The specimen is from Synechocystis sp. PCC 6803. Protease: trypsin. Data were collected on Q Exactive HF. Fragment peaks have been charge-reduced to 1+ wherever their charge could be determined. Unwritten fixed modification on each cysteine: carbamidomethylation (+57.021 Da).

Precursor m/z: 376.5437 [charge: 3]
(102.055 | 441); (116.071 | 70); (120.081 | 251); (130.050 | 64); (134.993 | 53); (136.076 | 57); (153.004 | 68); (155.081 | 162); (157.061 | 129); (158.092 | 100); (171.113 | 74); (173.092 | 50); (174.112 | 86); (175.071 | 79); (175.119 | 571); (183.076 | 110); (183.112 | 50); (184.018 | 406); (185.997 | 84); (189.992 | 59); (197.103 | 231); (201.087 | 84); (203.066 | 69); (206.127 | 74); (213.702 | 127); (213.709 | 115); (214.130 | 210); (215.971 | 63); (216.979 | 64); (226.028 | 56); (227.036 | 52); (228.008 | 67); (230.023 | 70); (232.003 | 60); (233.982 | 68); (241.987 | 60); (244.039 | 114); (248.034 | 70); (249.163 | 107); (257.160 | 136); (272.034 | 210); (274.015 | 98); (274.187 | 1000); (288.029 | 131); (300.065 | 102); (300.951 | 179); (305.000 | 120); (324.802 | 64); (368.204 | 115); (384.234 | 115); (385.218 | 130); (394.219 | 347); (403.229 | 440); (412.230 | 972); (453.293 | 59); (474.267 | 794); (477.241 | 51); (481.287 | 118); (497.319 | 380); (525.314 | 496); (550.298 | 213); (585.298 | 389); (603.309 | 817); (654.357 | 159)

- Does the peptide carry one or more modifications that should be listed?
  None.

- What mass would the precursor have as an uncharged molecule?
  The value is 1126.609 Da, the product of (m/z − 1.00728) and 3.

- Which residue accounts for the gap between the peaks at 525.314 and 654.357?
  Subtraction gives 129.043, which matches the residue mass of glutamate (E) (129.043).

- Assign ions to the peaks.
  274.187 is y2, 412.230 is b4, 603.309 is y5, 474.267 is y4, 175.119 is y1, 525.314 is b5, 102.055 is imm E, 403.229 is y3, 585.298 is y5-18, 497.319 is a5, 394.219 is b4-18, 197.103 is b2-17, 214.130 is b2, 654.357 is b6, 257.160 is y2-17, 385.218 is y3-18, 384.234 is a4, 183.076 is EA-18 internal, 158.092 is y1-17, 201.087 is EA internal, 173.092 is EA-28 internal

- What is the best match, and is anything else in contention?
  GRPTIEAEVR 0.99